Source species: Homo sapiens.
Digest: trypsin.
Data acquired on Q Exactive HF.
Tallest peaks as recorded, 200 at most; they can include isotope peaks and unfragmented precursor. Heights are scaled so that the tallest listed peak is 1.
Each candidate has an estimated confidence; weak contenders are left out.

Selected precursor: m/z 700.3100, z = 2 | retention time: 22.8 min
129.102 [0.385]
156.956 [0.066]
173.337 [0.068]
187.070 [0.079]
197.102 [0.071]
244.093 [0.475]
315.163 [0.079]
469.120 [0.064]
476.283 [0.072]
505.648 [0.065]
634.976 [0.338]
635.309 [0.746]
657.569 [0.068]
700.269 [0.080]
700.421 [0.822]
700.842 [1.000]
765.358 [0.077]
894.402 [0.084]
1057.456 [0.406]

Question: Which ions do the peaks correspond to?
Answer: y(4)+ at 476.28 | y(6)+ at 765.36 | y(7)+ at 894.40 | y(8)+ at 1057.46 | b(2)+ at 187.07 | b(3)+ at 244.09 | y(1)-H2O+ at 129.10

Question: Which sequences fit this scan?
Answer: DAGVYEC[+57.0215]ESKNK - 99%

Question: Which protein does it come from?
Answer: Vascular cell adhesion protein 1 (VCAM1, P19320), residues 662 to 673.

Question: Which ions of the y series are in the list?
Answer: y4, y6, y7 and y8.

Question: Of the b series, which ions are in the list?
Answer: b2 and b3.

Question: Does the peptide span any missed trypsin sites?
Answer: 1, C-terminal to K10.